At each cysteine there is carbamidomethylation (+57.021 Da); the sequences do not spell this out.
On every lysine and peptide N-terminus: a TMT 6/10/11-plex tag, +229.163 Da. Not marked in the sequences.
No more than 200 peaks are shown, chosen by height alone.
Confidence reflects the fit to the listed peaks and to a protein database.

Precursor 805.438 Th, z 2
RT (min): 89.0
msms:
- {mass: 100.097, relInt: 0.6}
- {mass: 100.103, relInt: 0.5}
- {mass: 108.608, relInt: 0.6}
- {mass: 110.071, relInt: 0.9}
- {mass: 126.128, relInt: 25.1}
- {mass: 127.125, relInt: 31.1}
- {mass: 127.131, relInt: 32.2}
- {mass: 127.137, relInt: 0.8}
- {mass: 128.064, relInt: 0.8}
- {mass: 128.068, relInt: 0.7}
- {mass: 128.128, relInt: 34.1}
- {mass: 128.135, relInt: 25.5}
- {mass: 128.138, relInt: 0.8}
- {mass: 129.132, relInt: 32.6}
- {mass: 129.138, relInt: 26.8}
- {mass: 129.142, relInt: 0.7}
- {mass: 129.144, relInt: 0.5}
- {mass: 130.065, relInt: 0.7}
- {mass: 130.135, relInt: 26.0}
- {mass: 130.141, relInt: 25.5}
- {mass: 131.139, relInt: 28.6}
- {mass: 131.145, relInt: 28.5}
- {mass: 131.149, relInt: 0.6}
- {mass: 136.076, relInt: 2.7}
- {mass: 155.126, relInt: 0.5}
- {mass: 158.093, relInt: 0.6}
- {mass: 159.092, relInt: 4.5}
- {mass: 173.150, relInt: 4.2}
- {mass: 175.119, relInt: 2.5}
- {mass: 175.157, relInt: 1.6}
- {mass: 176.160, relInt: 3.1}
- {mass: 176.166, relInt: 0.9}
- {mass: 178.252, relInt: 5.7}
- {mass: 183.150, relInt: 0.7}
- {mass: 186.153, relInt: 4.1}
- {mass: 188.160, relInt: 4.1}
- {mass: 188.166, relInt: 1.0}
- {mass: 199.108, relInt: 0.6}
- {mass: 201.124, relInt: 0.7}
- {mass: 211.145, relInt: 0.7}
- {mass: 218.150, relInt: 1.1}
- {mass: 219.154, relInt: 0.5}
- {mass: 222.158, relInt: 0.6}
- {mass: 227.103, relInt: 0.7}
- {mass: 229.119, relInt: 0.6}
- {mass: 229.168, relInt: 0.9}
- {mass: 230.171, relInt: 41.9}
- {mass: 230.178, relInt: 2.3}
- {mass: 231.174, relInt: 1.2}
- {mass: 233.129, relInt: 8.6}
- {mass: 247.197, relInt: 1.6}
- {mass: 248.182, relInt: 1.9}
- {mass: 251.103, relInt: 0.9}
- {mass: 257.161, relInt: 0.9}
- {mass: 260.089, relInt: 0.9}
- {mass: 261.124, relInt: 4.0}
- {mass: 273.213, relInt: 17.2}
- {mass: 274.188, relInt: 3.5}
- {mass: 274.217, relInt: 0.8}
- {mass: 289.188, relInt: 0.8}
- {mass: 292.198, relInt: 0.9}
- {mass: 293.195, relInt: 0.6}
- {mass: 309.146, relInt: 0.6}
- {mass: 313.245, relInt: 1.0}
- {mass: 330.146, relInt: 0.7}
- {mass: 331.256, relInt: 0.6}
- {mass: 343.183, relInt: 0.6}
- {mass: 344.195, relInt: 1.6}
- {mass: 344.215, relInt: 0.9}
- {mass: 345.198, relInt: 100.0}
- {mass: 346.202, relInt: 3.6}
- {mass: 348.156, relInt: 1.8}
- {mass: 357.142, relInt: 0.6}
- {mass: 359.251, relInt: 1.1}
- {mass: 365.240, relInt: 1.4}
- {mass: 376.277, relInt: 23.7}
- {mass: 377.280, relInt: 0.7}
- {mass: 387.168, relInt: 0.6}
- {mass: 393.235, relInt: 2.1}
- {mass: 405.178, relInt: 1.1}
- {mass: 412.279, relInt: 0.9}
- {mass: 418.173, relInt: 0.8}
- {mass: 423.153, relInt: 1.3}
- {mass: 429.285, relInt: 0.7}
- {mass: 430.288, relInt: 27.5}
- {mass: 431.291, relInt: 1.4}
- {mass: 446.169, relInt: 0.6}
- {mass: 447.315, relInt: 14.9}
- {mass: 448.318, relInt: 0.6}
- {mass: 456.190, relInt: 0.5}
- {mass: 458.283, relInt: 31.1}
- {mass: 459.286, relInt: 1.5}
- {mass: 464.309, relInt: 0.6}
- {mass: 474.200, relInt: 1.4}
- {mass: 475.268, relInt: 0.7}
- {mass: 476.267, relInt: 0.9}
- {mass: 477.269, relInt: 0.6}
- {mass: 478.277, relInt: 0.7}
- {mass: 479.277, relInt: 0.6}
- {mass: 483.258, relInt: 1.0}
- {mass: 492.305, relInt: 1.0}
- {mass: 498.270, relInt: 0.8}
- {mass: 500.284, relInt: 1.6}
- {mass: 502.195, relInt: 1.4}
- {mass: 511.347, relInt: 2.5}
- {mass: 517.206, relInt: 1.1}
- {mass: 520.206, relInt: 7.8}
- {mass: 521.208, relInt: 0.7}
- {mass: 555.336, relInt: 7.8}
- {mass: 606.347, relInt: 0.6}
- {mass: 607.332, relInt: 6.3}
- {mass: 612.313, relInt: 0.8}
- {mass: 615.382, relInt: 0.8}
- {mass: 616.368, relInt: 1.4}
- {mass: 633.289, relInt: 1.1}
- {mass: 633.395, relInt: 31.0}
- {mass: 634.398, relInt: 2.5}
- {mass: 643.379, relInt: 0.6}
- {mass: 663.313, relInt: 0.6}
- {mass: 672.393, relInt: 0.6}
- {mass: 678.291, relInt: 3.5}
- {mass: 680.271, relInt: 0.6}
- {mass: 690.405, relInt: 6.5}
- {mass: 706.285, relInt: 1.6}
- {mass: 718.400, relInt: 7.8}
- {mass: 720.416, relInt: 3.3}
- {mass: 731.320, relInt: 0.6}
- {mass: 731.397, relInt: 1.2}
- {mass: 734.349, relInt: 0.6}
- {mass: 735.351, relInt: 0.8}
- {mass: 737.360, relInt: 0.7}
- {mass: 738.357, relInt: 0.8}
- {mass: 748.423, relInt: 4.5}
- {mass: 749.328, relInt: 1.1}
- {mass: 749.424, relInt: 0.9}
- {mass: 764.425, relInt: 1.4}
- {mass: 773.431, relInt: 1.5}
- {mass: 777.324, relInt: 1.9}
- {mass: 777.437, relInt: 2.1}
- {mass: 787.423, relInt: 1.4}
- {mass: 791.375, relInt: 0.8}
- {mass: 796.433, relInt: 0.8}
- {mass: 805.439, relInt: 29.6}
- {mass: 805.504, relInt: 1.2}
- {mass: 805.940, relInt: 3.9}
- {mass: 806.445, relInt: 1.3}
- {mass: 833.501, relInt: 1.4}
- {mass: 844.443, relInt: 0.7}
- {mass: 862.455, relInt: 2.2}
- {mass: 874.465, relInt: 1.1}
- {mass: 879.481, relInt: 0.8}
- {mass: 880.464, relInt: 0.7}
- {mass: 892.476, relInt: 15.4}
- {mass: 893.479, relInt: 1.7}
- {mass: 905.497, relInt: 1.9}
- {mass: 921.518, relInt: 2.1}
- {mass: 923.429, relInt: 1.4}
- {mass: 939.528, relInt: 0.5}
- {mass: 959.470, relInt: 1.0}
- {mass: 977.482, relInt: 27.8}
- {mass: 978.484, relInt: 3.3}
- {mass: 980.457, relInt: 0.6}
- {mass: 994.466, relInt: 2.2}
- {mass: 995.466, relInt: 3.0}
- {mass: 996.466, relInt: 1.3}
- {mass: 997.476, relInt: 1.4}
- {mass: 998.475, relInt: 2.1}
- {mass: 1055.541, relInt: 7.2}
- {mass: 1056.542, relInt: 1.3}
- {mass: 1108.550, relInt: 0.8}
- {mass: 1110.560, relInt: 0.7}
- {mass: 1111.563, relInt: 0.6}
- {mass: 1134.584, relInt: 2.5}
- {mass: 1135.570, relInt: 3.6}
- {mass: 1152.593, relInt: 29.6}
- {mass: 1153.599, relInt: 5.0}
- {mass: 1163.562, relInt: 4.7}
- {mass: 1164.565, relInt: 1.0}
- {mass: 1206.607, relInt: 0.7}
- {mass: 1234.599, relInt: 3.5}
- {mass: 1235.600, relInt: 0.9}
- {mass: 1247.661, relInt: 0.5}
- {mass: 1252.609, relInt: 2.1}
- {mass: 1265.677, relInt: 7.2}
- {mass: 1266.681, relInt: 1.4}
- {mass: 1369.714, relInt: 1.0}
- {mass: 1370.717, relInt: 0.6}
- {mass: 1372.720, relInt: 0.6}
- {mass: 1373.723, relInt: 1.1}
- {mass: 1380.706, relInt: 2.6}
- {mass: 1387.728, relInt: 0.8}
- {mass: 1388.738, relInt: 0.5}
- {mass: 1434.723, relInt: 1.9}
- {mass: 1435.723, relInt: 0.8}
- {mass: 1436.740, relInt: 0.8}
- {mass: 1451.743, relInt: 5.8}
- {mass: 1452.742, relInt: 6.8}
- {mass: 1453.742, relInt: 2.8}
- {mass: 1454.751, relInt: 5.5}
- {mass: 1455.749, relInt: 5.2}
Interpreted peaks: 376.28 [y1 +K]; 447.32 [y2 +A]; 633.40 [y3 +W]; 748.42 [y4 +D]; 892.48 [y6 +SG]; 1055.54 [y7 +Y]; 1152.59 [y8 +P]; 1265.68 [y9 +L]; 345.20 [b1 +D]; 458.28 [b2 +L]; 555.34 [b3 +P]; 718.40 [b4 +Y]; 862.46 [b6 +SG]; 977.48 [b7 +D]; 1163.56 [b8 +W]; 1234.60 [b9 +A]; 359.25 [y1-NH3]; 615.38 [y3-H2O]; 616.37 [y3-NH3]; 731.40 [y4-NH3]; 874.47 [y6-H2O]; 1134.58 [y8-H2O]; 1135.57 [y8-NH3]; 1247.66 [y9-H2O]; 787.42 [b5-H2O]; 844.44 [b6-H2O]; 959.47 [b7-H2O]; 430.29 [a2]; 690.41 [a4]; 1206.61 [a9]; 796.43 [p-H2O²⁺]; 805.44 [p²⁺]; 183.15 [int. LP-CO]; 211.15 [int. LP]; 233.13 [int. PY-CO]; 251.10 [int. YS]; 260.09 [int. SGD]; 261.12 [int. PY]; 330.15 [int. PYS-H2O]; 348.16 [int. PYS]; 405.18 [int. PYSG]; 423.15 [int. YSGD]; 446.17 [int. SGDW]; 520.21 [int. PYSGD]; 706.29 [int. PYSGDW]; 136.08 [immonium Y]; 159.09 [immonium W]; 230.17 [whole tag]; 126.13 [reporter]; 127.13 [reporter]; 127.13 [reporter]; 127.14 [reporter]; 128.13 [reporter]; 128.14 [reporter]; 128.14 [reporter]; 129.13 [reporter]; 129.14 [reporter]; 129.14 [reporter]; 129.14 [reporter]; 130.14 [reporter]; 130.14 [reporter]; 131.14 [reporter]; 131.15 [reporter]; 131.15 [reporter]; 231.17 [whole tag M+1]; 346.20 [b1 M+1]; 377.28 [y1 M+1]; 431.29 [a2 M+1]; 448.32 [y2 M+1]; 459.29 [b2 M+1]; 521.21 [int. PYSGD M+1]; 634.40 [y3 M+1]; 749.42 [y4 M+1]; 805.94 [p²⁺ M+1]; 806.45 [p²⁺ M+2]; 893.48 [y6 M+1]; 978.48 [b7 M+1]; 1056.54 [y7 M+1]; 1153.60 [y8 M+1]; 1164.57 [b8 M+1]; 1235.60 [b9 M+1]; 1266.68 [y9 M+1]
Shortlist:
  DLPYSGDWAK - 99%
Source protein: Swt1-like HEPN domain-containing protein (Dhaf_0639, B8FV58); Residues: 51-60; Taxon: Desulfitobacterium hafniense; Stretches of unproven order: S5-G6

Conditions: The sample originates from Desulfitobacterium hafniense DCB-2. Experimental condition: strain: DCB-2; material: cells; extract: OFF-Gel peptide fraction; fraction: 01. The peptides come from proteins digested with trypsin. For these measurements the instrument was Orbitrap Fusion Lumos and fragmentation was done by HCD.